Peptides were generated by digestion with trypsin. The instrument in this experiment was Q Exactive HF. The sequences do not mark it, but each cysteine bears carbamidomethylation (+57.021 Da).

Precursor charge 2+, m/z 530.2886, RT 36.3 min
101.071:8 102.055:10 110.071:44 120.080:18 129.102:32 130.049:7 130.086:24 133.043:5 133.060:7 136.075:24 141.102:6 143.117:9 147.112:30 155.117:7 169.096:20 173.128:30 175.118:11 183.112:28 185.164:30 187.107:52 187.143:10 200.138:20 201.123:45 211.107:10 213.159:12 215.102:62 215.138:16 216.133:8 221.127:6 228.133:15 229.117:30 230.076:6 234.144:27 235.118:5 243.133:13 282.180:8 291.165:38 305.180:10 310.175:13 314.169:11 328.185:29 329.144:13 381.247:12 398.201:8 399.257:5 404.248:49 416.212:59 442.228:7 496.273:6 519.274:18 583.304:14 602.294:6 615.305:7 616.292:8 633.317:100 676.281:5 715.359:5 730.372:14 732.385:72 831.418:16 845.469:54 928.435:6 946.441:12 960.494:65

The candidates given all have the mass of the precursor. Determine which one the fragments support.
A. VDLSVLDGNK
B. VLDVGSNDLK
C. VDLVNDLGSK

Final answer: C, VDLVNDLGSK.

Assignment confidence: 0.99
Fragment annotation: 129.102 y1-H2O | 130.086 y1-NH3 | 147.112 y1 | 185.164 internal LV-CO | 187.107 a2 | 201.123 internal DL-CO | 213.159 internal LV | 215.102 b2 | 216.133 y2-H2O | 229.117 internal DL | 230.076 internal ND | 234.144 y2 | 291.165 y3 | 310.175 b3-H2O | 328.185 b3 | 329.144 internal VND | 404.248 y4 | 442.228 internal DLVN | 519.274 y5 | 615.305 y6-H2O | 616.292 y6-NH3 | 633.317 y6 | 715.359 y7-NH3 | 732.385 y7 | 845.469 y8 | 960.494 y9